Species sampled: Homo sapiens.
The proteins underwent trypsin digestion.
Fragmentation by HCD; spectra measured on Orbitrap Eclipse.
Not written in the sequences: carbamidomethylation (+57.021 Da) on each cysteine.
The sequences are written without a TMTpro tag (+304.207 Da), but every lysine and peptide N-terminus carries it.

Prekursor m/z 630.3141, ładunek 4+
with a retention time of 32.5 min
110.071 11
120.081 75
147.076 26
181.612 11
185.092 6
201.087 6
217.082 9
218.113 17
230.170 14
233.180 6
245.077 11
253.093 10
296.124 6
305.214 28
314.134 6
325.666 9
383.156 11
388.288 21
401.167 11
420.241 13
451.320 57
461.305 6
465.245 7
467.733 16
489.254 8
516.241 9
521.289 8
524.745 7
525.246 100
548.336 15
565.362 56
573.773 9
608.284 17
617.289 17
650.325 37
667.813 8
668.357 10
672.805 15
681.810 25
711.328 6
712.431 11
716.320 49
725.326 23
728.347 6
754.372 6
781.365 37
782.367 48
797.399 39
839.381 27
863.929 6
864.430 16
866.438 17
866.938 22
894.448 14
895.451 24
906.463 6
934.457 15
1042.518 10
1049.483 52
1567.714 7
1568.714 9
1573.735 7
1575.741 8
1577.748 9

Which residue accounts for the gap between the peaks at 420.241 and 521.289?
The residue matching the gap of 101.048 is threonine (T), residue mass 101.048.

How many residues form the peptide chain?
Number of residues: 16.

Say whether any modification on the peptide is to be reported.
No, none to report.

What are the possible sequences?
DTFEHDPSESIDEFNK - 99%

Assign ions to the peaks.
525.246 b6++, 120.081 Imm-F, 451.320 y1, 565.362 y2, 1049.483 b6, 716.320 b10-H2O++, 797.399 b4, 305.214 whole tag, 839.381 b12++, 681.810 b9++, 725.326 b10++, 608.284 b8-H2O++, 617.289 b8++, 467.733 b5++, 672.805 b9-H2O++, 934.457 b5, 548.336 y2-NH3, 420.241 b1, 712.431 y3, 401.167 internal PSES, 110.071 Imm-H, 245.077 internal DE, 668.357 b3, 253.093 internal HD, 573.773 b7++, 516.241 b6-H2O++, 217.082 internal SE, 521.289 b2, 185.092 internal PS, 296.124 internal PSE-H2O, 314.134 internal PSE, 906.463 a5

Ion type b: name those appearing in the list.
b1, b2, b3, b4, b5, b6, b7, b8, b9, b10 and b12.

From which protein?
Bcl-2-associated transcription factor 1 (BCLAF1, Q9NYF8), residues 189 to 204.

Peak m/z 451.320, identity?
The peak at m/z 451.320 is assigned to y1, which represents the last residue (K), charge 1+.

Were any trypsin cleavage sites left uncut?
None.